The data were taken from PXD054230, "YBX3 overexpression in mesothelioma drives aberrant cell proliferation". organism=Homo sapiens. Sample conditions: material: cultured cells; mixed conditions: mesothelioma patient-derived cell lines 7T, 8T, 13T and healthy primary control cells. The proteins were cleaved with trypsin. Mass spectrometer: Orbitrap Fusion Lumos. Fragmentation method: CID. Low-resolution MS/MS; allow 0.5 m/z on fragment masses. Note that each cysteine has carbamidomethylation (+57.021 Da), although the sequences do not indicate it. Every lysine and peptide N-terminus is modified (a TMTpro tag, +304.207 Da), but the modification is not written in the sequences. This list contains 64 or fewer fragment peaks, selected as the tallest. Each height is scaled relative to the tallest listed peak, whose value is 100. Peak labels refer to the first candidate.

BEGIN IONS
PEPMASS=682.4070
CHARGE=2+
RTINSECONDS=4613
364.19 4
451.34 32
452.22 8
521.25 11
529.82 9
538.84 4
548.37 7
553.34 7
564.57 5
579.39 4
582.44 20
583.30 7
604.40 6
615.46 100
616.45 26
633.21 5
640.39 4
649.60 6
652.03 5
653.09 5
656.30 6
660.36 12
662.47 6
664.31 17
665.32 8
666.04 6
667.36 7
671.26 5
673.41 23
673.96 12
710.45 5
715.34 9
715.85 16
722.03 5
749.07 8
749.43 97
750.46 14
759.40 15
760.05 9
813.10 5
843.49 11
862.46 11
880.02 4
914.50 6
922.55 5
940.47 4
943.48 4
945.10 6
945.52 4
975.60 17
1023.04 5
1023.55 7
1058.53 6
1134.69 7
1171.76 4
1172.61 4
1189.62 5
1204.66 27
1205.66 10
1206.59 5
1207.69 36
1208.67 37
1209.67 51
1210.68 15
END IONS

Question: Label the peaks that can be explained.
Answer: 615.46 = y5+; 843.49 = y7+; 521.25 = b2+; 749.43 = b4+; 862.46 = b5+; 975.60 = b6+; 1189.62 = b8+; 1058.53 = b7-H2O+; 1171.76 = b8-H2O+; 364.19 = a1+; 673.41 = prec-H2O++; 750.46 = b4+ M+1

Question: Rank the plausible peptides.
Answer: SEIDLLTIR
ID confidence: 98%
Close rivals: n/a

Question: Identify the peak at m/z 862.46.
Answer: mz=862.46; ion=b5+; description=the first 5 residues (SEIDL), charge 1+

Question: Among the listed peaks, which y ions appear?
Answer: y5 and y7.

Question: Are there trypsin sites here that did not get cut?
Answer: None present.